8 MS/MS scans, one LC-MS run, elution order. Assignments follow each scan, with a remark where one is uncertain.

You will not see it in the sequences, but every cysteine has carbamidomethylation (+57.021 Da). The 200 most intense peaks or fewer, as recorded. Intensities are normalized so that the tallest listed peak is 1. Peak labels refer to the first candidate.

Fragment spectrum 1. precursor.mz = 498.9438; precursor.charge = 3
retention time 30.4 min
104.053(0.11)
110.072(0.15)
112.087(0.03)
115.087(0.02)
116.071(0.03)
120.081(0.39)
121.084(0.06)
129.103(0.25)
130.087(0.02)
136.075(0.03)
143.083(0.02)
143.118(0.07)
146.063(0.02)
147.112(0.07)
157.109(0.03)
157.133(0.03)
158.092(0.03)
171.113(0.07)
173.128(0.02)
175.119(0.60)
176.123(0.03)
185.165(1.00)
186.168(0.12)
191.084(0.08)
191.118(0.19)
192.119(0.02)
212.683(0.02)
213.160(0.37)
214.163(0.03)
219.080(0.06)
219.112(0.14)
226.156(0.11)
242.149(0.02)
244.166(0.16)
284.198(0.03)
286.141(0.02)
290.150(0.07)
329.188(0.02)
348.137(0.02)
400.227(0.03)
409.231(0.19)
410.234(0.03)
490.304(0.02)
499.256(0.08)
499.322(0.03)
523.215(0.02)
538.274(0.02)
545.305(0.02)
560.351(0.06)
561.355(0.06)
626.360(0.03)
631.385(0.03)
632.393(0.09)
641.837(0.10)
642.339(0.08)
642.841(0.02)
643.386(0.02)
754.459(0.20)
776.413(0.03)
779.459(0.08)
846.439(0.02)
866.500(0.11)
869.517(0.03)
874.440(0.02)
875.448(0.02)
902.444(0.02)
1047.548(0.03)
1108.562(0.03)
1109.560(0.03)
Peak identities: 175.12 is y1 +R, 409.23 is y3 +PH, 538.27 is y4 +E, 641.84 is y11^2, 213.16 is b2 +IV, 284.20 is b3 +A, 157.11 is y1-H2O, 158.09 is y1-NH3, 776.41 is y6-NH3, 185.17 is a2, 115.09 is int. AA-CO, 143.08 is int. AA, 143.12 is int. VA-CO, 171.11 is int. VA, 191.12 is int. AF-CO, 219.11 is int. AF, 290.15 is int. AFA, 110.07 is immonium H, 112.09 is immonium R-NH3, 120.08 is immonium F, 121.08 is immonium F+i, 176.12 is y1+i, 186.17 is a2+i, 192.12 is int. AF-CO+i, 214.16 is b2+i, 410.23 is y3+i, 642.34 is y11^2+i, 642.84 is y11^2+2i
Peptide: IVAFAAEVREPHR
Certainty: highly likely, 90%
Explained intensity: 64%; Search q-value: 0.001; Protein match: Arginine--tRNA ligase (argS, A0AAJ5SH36)

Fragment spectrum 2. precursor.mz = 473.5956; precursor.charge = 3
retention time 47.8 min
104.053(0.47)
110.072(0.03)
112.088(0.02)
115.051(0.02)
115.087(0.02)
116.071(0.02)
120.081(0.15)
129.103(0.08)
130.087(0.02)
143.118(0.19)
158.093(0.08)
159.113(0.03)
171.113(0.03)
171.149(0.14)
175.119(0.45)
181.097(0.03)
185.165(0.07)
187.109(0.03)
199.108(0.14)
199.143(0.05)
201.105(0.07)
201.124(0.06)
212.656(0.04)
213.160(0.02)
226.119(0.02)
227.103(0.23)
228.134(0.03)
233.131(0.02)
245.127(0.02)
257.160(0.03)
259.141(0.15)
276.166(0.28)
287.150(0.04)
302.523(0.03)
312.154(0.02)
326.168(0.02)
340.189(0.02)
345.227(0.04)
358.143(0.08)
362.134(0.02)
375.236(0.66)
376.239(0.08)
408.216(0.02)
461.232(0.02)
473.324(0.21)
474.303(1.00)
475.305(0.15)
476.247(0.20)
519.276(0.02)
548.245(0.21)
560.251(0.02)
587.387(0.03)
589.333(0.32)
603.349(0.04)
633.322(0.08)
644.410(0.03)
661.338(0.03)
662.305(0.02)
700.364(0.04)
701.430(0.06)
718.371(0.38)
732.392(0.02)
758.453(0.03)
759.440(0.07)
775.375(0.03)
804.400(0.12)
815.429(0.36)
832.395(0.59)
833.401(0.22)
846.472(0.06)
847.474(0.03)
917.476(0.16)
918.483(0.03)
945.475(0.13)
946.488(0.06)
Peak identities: 175.12 is y1 +R, 276.17 is y2 +T, 375.24 is y3 +V, 587.39 is y5 +IV, 644.41 is y6 +G, 701.43 is y7 +G, 758.45 is y8 +G, 548.25 is b4, 661.34 is b5 +L, 775.38 is b7 +GG, 832.40 is b8 +G, 945.48 is b9 +I, 158.09 is y1-NH3, 259.14 is y2-NH3, 287.15 is b2-NH3, 804.40 is a8, 115.05 is int. GG, 143.12 is int. LG-CO, 171.11 is int. LG, 171.15 is int. VV-CO, 185.17 is int. IV-CO, 199.14 is int. VV, 201.12 is int. VT, 213.16 is int. IV, 228.13 is int. LGG, 112.09 is immonium R-NH3, 120.08 is immonium F, 376.24 is y3+i, 833.40 is b8+i
Peptide: FREDLGGGIVVTR
Certainty: almost certain, 99%
Explained intensity: 45%; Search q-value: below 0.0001; Protein match: Division/cell wall cluster transcriptional repressor MraZ (mraZ, A0ACD4B9V0)

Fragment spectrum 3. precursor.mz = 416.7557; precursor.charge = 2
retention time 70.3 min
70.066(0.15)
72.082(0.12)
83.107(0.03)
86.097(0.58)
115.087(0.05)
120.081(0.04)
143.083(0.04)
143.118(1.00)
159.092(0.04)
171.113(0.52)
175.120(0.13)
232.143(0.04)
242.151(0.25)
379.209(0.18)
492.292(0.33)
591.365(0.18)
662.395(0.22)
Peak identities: 175.12 is y1 +R, 232.14 is y2 +G, 379.21 is y3 +F, 492.29 is y4 +L, 591.37 is y5 +V, 662.40 is y6 +A, 171.11 is b2 +GL, 242.15 is b3 +A, 143.12 is a2, 72.08 is immonium V, 86.10 is immonium L/I, 120.08 is immonium F
Peptide: GLAVLFGR
Certainty: highly likely, 85%
Not ruled out: VAAVLGFR (less likely, 15%)
More than one peptide fits the precursor and some of the fragments.
Explained intensity: 92%; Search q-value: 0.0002; Protein match: Thiamine-monophosphate kinase (thiL, A0AAJ5SFX4)

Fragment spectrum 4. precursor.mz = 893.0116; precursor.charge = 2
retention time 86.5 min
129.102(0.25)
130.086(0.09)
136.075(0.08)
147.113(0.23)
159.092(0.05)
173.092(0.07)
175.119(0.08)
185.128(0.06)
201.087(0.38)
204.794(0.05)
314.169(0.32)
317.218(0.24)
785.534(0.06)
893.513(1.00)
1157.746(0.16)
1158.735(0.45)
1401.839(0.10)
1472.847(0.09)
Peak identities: 147.11 is y1 +K, 317.22 is y3 +GL, 201.09 is b2 +AE, 314.17 is b3 +L, 129.10 is y1-H2O, 130.09 is y1-NH3, 173.09 is a2, 185.13 is int. LA
Peptide: AELANEPFKLELIGLK
Certainty: highly likely, 90%
Explained intensity: 43%; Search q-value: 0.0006; Protein match: Threonine--tRNA ligase (thrS, A0AAD3X8C7)

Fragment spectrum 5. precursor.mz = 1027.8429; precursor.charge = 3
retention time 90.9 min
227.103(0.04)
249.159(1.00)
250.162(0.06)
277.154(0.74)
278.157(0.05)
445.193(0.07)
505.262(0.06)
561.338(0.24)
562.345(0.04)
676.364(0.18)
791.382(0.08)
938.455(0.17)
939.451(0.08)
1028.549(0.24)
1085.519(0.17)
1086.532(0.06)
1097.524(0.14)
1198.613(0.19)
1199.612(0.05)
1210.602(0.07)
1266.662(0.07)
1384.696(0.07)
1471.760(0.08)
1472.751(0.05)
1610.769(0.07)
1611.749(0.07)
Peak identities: 561.34 is y5, 676.36 is y6 +D, 791.38 is y7 +D, 938.46 is y8 +F, 1085.52 is y9 +F, 1198.61 is y10 +I, 1384.70 is y12 +AD, 1610.77 is y14 +PE, 277.15 is b2 +YL, 505.26 is b4 +LD, 1471.76 is b13, 249.16 is a2, 227.10 is int. PE, 445.19 is int. LDTD, 250.16 is a2+i, 278.16 is b2+i, 562.35 is y5+i, 939.45 is y8+i, 1086.53 is y9+i, 1199.61 is y10+i
Peptide: YLLDTDVTTVGRHPEADIFFDDVTVSR
Certainty: more likely than not, 65%
Not ruled out: YLLDTDVTTVGRHPEADLFFDDVTVSR (less likely, 25%)
The sequence fits with Ile and with Leu.

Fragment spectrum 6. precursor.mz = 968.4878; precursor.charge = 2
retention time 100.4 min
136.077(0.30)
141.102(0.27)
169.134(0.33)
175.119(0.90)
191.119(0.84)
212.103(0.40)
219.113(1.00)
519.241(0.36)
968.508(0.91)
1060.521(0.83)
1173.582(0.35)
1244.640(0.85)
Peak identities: 519.24 is y5, 1060.52 is y10, 1244.64 is y12 +AL, 219.11 is b2 +AF, 191.12 is a2
Peptide: AFATSDVALAEEVIADDAK
Certainty: highly likely, 90%
Explained intensity: 53%; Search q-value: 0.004

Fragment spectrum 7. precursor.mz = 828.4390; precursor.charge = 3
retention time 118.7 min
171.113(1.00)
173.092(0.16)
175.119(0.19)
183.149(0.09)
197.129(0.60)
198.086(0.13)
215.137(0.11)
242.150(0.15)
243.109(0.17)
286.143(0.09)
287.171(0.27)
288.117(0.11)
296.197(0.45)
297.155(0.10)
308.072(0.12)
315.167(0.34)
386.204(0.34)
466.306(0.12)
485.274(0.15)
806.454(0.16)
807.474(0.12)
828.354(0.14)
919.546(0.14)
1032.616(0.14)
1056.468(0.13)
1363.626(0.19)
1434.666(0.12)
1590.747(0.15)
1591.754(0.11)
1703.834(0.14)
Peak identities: 243.11 is y2 +HS, 1056.47 is y10, 1363.63 is y13 +GHI, 1434.67 is y14 +A, 1590.75 is y16 +GV, 1703.83 is y17 +L, 171.11 is b2 +AV, 242.15 is b3 +A, 386.20 is b5 +SG, 485.27 is b6 +V, 197.13 is int. VP, 296.20 is int. VPV, 315.17 is int. VASG, 466.31 is int. PVVLG, 1591.75 is y16+i
Peptide: AVASGVPVVLGVAGHILDQVEGGDHS
Certainty: highly likely, 90%
Explained intensity: 67%; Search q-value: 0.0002

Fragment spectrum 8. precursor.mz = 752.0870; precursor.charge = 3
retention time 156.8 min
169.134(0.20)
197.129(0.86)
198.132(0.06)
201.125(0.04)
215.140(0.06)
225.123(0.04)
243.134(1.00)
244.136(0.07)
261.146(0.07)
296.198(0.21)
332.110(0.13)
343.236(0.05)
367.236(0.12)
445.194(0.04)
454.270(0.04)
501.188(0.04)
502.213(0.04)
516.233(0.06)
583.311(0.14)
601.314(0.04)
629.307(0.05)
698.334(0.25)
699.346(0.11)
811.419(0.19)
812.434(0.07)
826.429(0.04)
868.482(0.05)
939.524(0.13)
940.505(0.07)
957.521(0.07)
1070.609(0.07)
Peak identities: 261.15 is y2 +EI, 201.13 is b2 +LS, 601.31 is b6, 957.52 is b10, 1070.61 is b11 +I, 243.13 is y2-H2O, 583.31 is b6-H2O, 868.48 is b9-H2O, 939.52 is b10-H2O, 296.20 is int. PVV, 332.11 is int. SED, 367.24 is int. PVVA, 445.19 is int. SEDL, 454.27 is int. PVVAS, 244.14 is y2-H2O+i
Peptide: LSGLETITAAIPVVASEDLIEI
Certainty: about even, 60%

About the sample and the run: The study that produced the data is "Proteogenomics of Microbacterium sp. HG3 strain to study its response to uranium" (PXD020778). Species sampled: Microbacterium sp. Sample details: strain: HG3. Digestion enzyme: trypsin. Data acquired on Q Exactive HF.